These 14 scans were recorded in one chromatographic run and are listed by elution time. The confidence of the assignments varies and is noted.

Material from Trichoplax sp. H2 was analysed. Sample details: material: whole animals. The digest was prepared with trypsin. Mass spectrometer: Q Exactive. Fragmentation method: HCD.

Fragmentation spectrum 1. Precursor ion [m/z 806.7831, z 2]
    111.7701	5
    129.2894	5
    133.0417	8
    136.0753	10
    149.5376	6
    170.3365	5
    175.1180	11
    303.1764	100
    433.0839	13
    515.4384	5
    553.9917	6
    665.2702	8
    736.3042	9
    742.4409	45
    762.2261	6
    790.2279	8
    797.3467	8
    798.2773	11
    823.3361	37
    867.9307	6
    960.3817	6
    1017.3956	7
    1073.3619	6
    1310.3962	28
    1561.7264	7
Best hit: C(+39.99)EC(+57.02)YGHSASC(+57.02)DQR (confidence 75%)
Fragment ions:
133.0417: imm C(cam)
136.0753: imm Y
175.1180: y1
303.1764: y2
433.0839: b3
665.2702: y5
736.3042: y6
790.2279: b6
798.2773: prec-NH3^2
823.3361: y7
960.3817: y8
1310.3962: b11

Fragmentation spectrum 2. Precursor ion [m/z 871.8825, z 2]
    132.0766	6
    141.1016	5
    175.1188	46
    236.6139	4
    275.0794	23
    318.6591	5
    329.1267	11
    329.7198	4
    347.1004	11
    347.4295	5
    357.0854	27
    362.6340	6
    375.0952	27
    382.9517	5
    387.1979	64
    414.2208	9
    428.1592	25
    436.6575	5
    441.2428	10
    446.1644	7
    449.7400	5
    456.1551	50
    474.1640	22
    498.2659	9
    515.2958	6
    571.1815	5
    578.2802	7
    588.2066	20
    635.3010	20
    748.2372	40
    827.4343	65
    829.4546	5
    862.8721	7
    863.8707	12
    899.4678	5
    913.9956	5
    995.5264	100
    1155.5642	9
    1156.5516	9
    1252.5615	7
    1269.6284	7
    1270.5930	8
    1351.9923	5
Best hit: C(+39.99)SGSVNC(+57.02)PAPTNKPDR (confidence 70%)
Fragment ions:
175.1188: y1
275.0794: internal NC(+57.02)
329.1267: internal C(+57.02)PA
347.1004: a4
357.0854: b4-H2O
375.0952: b4
387.1979: y3
441.2428: internal PTNK
449.7400: y8^2
456.1551: b5-H2O
474.1640: b5
498.2659: y9^2
515.2958: y4
571.1815: b6-NH3
578.2802: y10^2
588.2066: b6
635.3010: y11^2
748.2372: b7
827.4343: y7
862.8721: prec-H2O^2
995.5264: y9
1155.5642: y10
1252.5615: y11-NH3

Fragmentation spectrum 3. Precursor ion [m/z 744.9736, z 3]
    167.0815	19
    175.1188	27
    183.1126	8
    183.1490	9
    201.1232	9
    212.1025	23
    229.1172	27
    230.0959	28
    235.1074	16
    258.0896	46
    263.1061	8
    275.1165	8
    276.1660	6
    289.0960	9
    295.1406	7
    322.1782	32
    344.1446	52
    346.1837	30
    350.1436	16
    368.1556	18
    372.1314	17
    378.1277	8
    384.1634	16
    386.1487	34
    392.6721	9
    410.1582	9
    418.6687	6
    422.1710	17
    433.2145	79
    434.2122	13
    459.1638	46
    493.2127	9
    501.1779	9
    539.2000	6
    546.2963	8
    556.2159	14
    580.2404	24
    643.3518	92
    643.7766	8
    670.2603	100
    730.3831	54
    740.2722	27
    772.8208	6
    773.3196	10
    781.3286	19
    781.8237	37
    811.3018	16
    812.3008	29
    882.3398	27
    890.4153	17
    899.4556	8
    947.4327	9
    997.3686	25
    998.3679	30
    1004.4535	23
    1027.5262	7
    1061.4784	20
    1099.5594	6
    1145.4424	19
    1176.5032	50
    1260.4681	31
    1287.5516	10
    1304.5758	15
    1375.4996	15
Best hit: NPC(+57.02)SPNPC(+57.02)QN(+0.98)GGGC(+57.02)SPLSGNR picked at isotope +2 (confidence 90%)
Molecular formula: C85H135N31O34S3
Theoretical neutral mass: 2229.8950 Da
Explained intensity: 64%
From protein: Agrin (TRIADDRAFT_57635, B3S003)
Fragment ions:
175.1188: y1
183.1126: internal LS-H2O
201.1232: internal LS
212.1025: b2
230.0959: internal PC(+57.02)-CO
258.0896: internal PC(+57.02)
289.0960: internal C(+57.02)Q
322.1782: y6^2
346.1837: y3
372.1314: b3
386.1487: internal PC(+57.02)Q
433.2145: y4
459.1638: b4
501.1779: internal PC(+57.02)QN(+0.98)
546.2963: y5
556.2159: b5
580.2404: y12-NH3^2
643.3518: y6
643.7766: y13-H2O^2
670.2603: b6
730.3831: y7
772.8208: y15-NH3^2
773.3196: y15-NH3^2 13C
781.3286: y15^2
781.8237: y15^2 13C
890.4153: y8
947.4327: y9
1004.4535: y10
1061.4784: y11
1176.5032: y12
1287.5516: y13-NH3
1304.5758: y13

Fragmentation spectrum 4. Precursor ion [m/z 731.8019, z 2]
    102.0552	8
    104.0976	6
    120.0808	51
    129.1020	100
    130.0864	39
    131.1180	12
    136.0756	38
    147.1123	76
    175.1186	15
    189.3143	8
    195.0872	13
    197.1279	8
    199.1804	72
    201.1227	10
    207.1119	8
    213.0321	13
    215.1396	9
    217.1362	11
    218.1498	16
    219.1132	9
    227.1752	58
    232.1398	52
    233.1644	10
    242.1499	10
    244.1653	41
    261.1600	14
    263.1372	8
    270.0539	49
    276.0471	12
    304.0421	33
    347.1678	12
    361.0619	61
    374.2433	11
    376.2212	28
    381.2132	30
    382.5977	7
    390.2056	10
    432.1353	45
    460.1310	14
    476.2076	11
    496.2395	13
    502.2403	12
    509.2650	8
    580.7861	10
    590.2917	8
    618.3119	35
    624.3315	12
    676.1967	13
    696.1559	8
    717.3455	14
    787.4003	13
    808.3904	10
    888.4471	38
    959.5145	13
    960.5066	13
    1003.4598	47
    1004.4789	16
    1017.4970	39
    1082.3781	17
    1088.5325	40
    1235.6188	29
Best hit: C(+39.99)C(+57.02)GVDTYKDYAK (confidence 90%)
Theoretical neutral mass: 1461.5905 Da
Explained intensity: 44%
From protein: Tetraspanin (TRIADDRAFT_52140, B3RLV9)
Fragment ions:
129.1020: y1-H2O
130.0864: y1-NH3
136.0756: imm Y
147.1123: y1
201.1227: y2-NH3
218.1498: y2
276.0471: a2
304.0421: b2
361.0619: b3
381.2132: y3
432.1353: a4
460.1310: b4
496.2395: y4
502.2403: y8^2
624.3315: y5
676.1967: b6
787.4003: y6
888.4471: y7
1003.4598: y8
1082.3781: b9

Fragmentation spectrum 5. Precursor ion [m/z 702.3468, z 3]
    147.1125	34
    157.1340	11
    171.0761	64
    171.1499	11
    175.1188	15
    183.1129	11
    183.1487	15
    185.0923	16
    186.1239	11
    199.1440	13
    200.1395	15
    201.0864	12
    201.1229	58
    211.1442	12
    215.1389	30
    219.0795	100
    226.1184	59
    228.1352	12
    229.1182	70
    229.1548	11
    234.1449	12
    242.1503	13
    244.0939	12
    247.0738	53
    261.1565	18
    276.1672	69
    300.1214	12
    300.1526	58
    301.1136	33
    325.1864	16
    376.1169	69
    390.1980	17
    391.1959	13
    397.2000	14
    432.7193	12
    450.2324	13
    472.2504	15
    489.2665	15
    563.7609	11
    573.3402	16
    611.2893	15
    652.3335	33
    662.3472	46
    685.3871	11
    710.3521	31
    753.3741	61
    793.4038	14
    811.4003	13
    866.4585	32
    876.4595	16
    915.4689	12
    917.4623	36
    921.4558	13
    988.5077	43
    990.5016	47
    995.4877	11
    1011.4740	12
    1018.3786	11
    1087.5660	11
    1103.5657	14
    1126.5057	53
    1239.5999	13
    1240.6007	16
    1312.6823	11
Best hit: DMEITTTPQVATDQALQNK picked at isotope +1 (confidence 99%)
Molecular formula: C87H146N24O34S
Theoretical neutral mass: 2103.0154 Da
Explained intensity: 29%
From protein: Aminopeptidase (TRIADDRAFT_35766, B3RU54)
Fragment ions:
147.1125: y1
219.0795: a2
247.0738: b2
261.1565: y2
300.1526: internal TTP
325.1864: internal PQV
376.1169: b3
450.2324: y8-H2O^2
573.3402: y5
917.4623: y8
988.5077: y9
1087.5660: y10
1312.6823: y12

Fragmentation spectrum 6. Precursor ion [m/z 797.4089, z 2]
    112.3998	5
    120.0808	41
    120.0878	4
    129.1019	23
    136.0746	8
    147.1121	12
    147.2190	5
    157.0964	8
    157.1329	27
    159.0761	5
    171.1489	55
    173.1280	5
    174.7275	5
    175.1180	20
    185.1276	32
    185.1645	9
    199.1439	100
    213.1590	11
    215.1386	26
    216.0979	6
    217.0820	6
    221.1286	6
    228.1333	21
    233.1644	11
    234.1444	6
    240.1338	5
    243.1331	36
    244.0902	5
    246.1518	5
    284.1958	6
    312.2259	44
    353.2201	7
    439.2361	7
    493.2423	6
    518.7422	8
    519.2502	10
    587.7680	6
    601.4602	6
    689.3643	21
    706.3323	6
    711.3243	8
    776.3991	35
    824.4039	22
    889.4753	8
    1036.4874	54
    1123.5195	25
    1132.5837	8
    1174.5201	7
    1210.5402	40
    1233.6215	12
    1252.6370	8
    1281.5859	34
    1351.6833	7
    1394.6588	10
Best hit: VVLASSPDLTC(+57.02)GFAR picked at isotope +1 (confidence 99%)
Molecular formula: C69H113N19O22S
Theoretical neutral mass: 1591.8028 Da
Explained intensity: 64%
From protein: Cleavage and polyadenylation specificity factor subunit 2 (TRIADDRAFT_30006, B3S6C6)
Fragment ions:
120.0808: imm F
157.1329: internal LA-CO
159.0761: internal AS
171.1489: a2
175.1180: y1
185.1276: internal LA
185.1645: internal VL-CO
199.1439: b2
213.1590: internal VL
215.1386: internal LT
246.1518: y2
284.1958: internal VLA
312.2259: b3
518.7422: y9^2
711.3243: y6
824.4039: y7
1036.4874: y9
1123.5195: y10
1210.5402: y11
1281.5859: y12
1394.6588: y13

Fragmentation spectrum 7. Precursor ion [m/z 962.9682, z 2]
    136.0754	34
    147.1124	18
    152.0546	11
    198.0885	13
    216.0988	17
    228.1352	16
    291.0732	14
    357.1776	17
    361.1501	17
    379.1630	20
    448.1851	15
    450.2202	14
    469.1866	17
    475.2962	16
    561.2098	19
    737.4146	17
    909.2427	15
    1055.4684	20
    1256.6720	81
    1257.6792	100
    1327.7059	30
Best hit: NTYSMAPDDDILIQISK picked at isotope +1 (confidence 90%)
Molecular formula: C83H134N20O30S
Theoretical neutral mass: 1922.9295 Da
Explained intensity: 69%
From protein: Peptidase M14 domain-containing protein (TRIADDRAFT_32385, B3SAM1)
Fragment ions:
136.0754: imm Y
147.1124: y1
198.0885: b2-H2O
216.0988: b2
361.1501: b3-H2O
379.1630: b3
448.1851: b4-H2O
475.2962: y4
1256.6720: y11
1257.6792: y11 13C
1327.7059: y12

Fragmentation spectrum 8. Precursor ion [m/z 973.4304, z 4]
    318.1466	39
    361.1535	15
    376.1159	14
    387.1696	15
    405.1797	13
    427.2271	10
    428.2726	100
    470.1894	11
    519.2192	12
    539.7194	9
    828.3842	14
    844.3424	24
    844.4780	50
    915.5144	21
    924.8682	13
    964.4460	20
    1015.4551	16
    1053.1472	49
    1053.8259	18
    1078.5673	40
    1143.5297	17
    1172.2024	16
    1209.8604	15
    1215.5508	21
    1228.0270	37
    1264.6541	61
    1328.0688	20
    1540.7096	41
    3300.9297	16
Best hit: DMESGDVIFEIAKPDNAEEIPQETNNDDDDDPRR picked at isotope +1 (confidence 20%); else DMESGDVIFEIAKPDNAEEIPQETNN(+0.98)DDDDDPRR (confidence 15%); else DMESGDVIFEIAKPDNAEEIPQETN(+0.98)NDDDDDPRR (confidence 15%)
Fragment ions (best match):
376.1159: b3
428.2726: y3
1172.2024: y31^3
1228.0270: y21^2

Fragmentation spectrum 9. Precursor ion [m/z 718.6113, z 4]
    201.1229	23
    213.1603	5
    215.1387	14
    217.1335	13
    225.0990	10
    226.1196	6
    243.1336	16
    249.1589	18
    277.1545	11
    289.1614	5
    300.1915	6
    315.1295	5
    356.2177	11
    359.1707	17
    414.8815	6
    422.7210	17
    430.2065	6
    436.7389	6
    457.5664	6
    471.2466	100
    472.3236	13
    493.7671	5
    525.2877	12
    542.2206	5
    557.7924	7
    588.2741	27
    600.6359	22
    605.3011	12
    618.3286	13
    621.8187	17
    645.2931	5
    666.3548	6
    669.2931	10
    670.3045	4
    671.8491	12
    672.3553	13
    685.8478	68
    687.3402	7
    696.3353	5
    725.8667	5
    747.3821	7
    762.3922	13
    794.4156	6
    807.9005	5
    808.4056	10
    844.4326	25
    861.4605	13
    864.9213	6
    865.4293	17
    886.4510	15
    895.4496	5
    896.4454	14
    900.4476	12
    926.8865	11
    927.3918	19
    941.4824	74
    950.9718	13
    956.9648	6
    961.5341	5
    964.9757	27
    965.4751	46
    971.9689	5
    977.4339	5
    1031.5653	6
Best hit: RRPDFTVNQQQPFNAEPPC(+57.02)DALIR picked at isotope +2 (confidence 99%)
Molecular formula: C124H193N39O38S
Theoretical neutral mass: 2868.4089 Da
Explained intensity: 62%
From protein: Sulfite oxidase (TRIADDRAFT_22538, B3RRA2)
Fragment ions:
201.1229: internal TV
226.1196: internal QP
315.1295: internal NAE
359.1707: internal PFN
414.8815: b10^3
422.7210: y7^2
430.2065: internal PFNA
436.7389: b7^2
457.5664: b11^3
471.2466: y8^2
472.3236: y4
493.7671: b8^2
525.2877: b4
557.7924: b9^2
600.6359: b15^3
621.8187: b10^2
672.3553: b5
685.8478: b11^2
725.8667: b12-NH3^2
747.3821: y6
807.9005: b13^2
808.4056: b13^2 13C
844.4326: y7
864.9213: b14^2
865.4293: b14^2 13C
900.4476: b15^2
941.4824: y8
964.9757: b16^2
965.4751: b16^2 13C

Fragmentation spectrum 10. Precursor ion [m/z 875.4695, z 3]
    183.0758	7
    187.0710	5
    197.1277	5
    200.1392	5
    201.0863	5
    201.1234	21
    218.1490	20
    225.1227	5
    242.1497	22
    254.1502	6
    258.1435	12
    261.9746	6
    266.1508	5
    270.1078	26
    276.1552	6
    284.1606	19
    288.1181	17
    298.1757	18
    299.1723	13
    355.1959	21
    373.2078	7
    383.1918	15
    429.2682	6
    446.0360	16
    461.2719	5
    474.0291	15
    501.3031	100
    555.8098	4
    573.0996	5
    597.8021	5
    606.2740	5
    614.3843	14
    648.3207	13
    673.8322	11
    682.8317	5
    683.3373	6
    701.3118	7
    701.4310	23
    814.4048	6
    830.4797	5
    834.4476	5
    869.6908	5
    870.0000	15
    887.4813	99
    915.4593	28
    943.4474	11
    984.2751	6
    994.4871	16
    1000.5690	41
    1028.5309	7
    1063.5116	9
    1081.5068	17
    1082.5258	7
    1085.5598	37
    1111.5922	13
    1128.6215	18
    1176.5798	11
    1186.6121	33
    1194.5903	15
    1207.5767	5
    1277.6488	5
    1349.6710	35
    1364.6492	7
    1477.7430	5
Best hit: GLQVVEHAC(+57.02)SITSLQLGESLPSVAK picked at isotope +1 (confidence 90%)
Molecular formula: C113H191N31O38S
Theoretical neutral mass: 2622.3687 Da
Explained intensity: 62%
From protein: methylmalonate-semialdehyde dehydrogenase (CoA acylating) (TRIADDRAFT_36962, B3RL88)
Fragment ions:
187.0710: internal GE
200.1392: y2-H2O
201.1234: y2-NH3
218.1490: y2
242.1497: y5-H2O^2
258.1435: internal SVA
266.1508: internal PSV-H2O
284.1606: internal PSV
298.1757: internal SLP
299.1723: b3
355.1959: internal PSVA
373.2078: b7-H2O^2
501.3031: y5
555.8098: y11-H2O^2
597.8021: b11^2
614.3843: y6
648.3207: b12^2
682.8317: b13-H2O^2
683.3373: b13-NH3^2
701.4310: y7
834.4476: b8
887.4813: y9
994.4871: b9
1000.5690: y10
1063.5116: b10-H2O
1081.5068: b10
1111.5922: y11-NH3
1128.6215: y11
1176.5798: b11-H2O
1194.5903: b11
1277.6488: b12-H2O
1364.6492: b13-H2O
1477.7430: b14-H2O

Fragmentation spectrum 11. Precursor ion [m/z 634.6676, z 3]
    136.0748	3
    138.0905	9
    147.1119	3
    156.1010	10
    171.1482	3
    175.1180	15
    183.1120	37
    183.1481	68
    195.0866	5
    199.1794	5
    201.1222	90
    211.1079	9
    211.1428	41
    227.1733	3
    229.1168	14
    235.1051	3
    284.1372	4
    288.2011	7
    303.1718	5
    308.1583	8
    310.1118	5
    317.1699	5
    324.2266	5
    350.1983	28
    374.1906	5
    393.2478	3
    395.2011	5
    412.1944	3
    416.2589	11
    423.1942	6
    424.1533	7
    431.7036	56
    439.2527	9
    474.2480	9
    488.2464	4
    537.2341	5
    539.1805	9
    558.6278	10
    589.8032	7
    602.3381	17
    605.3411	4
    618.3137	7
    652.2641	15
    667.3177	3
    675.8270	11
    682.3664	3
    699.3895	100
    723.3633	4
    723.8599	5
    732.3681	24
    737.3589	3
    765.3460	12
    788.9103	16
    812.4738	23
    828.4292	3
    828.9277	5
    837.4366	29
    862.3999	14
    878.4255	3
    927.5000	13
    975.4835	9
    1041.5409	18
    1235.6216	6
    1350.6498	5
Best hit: not identified

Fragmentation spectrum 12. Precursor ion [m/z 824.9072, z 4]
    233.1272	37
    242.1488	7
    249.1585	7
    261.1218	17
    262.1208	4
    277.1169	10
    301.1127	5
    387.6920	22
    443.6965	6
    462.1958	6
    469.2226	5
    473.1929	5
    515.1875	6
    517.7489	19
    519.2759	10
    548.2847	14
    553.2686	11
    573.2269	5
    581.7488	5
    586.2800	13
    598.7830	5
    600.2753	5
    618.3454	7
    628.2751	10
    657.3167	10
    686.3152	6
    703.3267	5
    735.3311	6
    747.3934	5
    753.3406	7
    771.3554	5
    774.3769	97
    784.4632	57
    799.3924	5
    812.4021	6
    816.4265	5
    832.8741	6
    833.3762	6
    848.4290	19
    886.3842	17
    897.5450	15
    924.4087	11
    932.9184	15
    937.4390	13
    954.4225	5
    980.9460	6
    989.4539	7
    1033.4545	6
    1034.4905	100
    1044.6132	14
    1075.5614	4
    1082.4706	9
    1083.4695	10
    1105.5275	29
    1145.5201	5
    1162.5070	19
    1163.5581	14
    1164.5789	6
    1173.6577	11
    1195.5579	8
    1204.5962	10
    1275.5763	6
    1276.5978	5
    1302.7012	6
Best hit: none found

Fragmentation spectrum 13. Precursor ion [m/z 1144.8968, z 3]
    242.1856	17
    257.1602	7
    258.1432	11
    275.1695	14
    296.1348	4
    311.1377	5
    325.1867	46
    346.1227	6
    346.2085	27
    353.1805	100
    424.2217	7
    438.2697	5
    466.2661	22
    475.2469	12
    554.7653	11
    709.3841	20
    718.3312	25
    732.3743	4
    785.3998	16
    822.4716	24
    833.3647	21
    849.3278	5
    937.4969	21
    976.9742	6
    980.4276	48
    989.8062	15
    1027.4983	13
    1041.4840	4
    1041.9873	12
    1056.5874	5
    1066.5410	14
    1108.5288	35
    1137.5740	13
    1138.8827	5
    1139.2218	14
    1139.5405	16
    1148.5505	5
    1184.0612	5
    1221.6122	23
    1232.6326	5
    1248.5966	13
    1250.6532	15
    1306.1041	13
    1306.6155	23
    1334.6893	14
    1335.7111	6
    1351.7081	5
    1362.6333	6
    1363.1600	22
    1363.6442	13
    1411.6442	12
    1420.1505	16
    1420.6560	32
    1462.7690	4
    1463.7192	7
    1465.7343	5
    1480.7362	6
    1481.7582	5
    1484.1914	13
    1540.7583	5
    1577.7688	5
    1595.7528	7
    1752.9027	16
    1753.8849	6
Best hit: VN(-17.03)GVIKDLDEALTEDC(+57.02)TLELLKFDNEEAQK (confidence 70%)
Fragment ions:
242.1856: internal IK
257.1602: y2-H2O
258.1432: y2-NH3
275.1695: y2
325.1867: a4
346.1227: internal TED
346.2085: y3
353.1805: b4
438.2697: a5
466.2661: b5
475.2469: y4
554.7653: y9^2
709.3841: b7
718.3312: y6
732.3743: y12^2
822.4716: b8
833.3647: y7
937.4969: b9
976.9742: y16^2
980.4276: y8
1041.4840: y17^2
1066.5410: b10
1108.5288: y9
1137.5740: b11
1138.8827: prec-H2O^3
1139.2218: prec-NH3^3
1139.5405: y19-H2O^2
1148.5505: y19^2
1184.0612: y20^2
1221.6122: y10
1232.6326: b12-H2O
1248.5966: y21^2
1250.6532: b12
1306.1041: y22^2
1306.6155: y22^2 13C
1334.6893: y11
1351.7081: b13
1362.6333: y23^2
1411.6442: y24-NH3^2
1420.1505: y24^2
1420.6560: y24^2 13C
1462.7690: b14-H2O
1463.7192: y12
1480.7362: b14
1484.1914: y25^2
1540.7583: y26^2
1577.7688: b15-H2O
1595.7528: b15

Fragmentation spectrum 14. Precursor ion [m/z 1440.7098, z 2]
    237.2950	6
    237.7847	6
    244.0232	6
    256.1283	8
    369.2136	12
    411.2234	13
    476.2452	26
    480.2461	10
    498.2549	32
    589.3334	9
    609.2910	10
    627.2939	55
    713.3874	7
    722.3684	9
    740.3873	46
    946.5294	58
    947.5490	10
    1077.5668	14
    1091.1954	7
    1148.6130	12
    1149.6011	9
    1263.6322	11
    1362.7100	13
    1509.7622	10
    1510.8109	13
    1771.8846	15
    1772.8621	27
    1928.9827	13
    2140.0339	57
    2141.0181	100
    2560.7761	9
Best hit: SPALEELPDGVFDFVDAMPFLIEATR picked at isotope +1 (confidence 99%)
Molecular formula: C132H199N29O41S
Theoretical neutral mass: 2878.4099 Da
Explained intensity: 67%
From protein: Cyclic nucleotide-binding domain-containing protein (TRIADDRAFT_55492, B3RV15)
Fragment ions:
256.1283: b3
369.2136: b4
411.2234: internal PALE
476.2452: y4
480.2461: b5-H2O
498.2549: b5
589.3334: y5
609.2910: b6-H2O
627.2939: b6
722.3684: b7-H2O
740.3873: b7
946.5294: y8
1077.5668: y9
1148.6130: y10
1263.6322: y11
1362.7100: y12
1509.7622: y13
1771.8846: y15
2140.0339: y19